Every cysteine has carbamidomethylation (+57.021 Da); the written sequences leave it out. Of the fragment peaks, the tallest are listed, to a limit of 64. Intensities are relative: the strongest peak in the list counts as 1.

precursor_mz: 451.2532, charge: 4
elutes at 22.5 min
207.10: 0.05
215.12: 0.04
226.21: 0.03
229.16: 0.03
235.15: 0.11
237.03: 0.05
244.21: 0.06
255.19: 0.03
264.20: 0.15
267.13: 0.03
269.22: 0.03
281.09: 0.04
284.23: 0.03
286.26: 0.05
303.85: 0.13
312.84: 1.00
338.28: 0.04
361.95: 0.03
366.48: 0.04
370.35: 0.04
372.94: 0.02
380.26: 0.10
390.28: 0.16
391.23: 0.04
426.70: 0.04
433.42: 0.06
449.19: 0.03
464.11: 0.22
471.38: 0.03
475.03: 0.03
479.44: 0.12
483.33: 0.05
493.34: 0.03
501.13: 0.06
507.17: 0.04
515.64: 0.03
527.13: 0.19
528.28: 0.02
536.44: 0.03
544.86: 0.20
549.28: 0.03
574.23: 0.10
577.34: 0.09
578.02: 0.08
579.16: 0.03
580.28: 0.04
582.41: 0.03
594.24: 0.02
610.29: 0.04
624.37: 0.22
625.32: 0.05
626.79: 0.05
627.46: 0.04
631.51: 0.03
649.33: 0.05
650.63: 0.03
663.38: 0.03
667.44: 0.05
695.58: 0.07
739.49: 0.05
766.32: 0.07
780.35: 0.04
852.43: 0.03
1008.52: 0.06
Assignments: 264.20 = y(4)²⁺, 284.23 = b(3), 312.84 = y(5)²⁺, 390.28 = y(3), 391.23 = y(3) 13C, 464.11 = y(12)³⁺, 483.33 = y(8)²⁺, 527.13 = y(9)²⁺ or y(4), 544.86 = y(14)³⁺, 577.34 = y(10)²⁺, 624.37 = y(5), 625.32 = y(5) 13C, 649.33 = b(6), 695.58 = y(12)²⁺, 739.49 = y(6), 852.43 = y(7)
Top candidate: AVLEHVTSLLDPHSKR
Assignment confidence: 99%
Close rivals: none
Elemental formula: C79H132N24O24
Calculated mass: 1800.9846 Da
Error: -0.5 ppm
From protein: V-type proton ATPase 116 kDa subunit a 3 (vha-6, G5EGP4)
Protein's organism: Caenorhabditis elegans
Order taken from the database: A1-V2, H5-V6, T7-S8, S14-R16

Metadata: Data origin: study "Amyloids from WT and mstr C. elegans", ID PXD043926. The sample originates from Caenorhabditis elegans. Young adult worms homogenized in NP-40 lysis buffer, Benzonase-treated; insoluble pellet washed, amyloids recovered in water washes and salted out with 200 mM NaCl; trypsin and chymotrypsin digestion; Orbitrap Fusion Lumos LC-MS/MS. Protease used: trypsin. MS2 spectra: HCD, acquired on Orbitrap Fusion Lumos. Fragment tolerance: 0.5 m/z.